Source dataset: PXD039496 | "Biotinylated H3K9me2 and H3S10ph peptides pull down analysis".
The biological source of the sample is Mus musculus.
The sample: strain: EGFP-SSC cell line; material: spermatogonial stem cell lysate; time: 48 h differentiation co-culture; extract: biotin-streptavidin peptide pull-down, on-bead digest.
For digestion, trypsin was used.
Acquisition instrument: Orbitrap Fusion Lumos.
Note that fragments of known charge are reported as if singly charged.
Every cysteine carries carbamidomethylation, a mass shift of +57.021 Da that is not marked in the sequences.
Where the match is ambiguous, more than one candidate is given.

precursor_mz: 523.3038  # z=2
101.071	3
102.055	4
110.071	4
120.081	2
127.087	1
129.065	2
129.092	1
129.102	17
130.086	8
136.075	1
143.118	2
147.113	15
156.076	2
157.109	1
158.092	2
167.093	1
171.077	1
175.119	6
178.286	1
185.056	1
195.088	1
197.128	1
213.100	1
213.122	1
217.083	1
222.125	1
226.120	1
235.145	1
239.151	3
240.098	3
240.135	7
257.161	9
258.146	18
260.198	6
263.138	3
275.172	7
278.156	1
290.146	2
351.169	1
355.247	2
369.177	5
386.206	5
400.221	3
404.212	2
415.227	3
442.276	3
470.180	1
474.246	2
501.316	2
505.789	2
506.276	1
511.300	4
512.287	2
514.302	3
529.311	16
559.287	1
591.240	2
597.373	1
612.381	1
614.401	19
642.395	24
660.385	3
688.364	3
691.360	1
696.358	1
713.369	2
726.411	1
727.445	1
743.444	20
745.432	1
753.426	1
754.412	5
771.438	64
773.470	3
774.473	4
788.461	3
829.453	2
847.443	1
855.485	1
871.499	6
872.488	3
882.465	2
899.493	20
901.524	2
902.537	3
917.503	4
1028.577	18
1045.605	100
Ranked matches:
1. RVVSSIEQK	99%
Chemical formula: C44H80N14O15 | Mass error: +0.3 ppm | Share of listed intensity explained: 73% | Bonds covered: 6 of 8 | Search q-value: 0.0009 | Termini: one end was not made by the enzyme | Residues the ladder does not order: R1-V3
Identified fragments: 101.071 [imm. Q], 102.055 [imm. E], 129.102 [y1-H2O], 130.086 [y1-NH3], 147.113 [y1], 239.151 [b2-NH3], 257.161 [y2-H2O], 258.146 [y2-NH3], 275.172 [y2], 355.247 [b3], 386.206 [y3-H2O], 404.212 [y3], 442.276 [b4], 501.316 [a5], 511.300 [b5-H2O], 512.287 [b5-NH3], 514.302 [parent-H2O^2+], 529.311 [b5], 614.401 [a6], 642.395 [b6], 691.360 [y6], 743.444 [a7], 753.426 [b7-H2O], 754.412 [b7-NH3], 771.438 [b7], 871.499 [y8-H2O], 882.465 [b8-NH3], 899.493 [b8], 1045.605 [parent]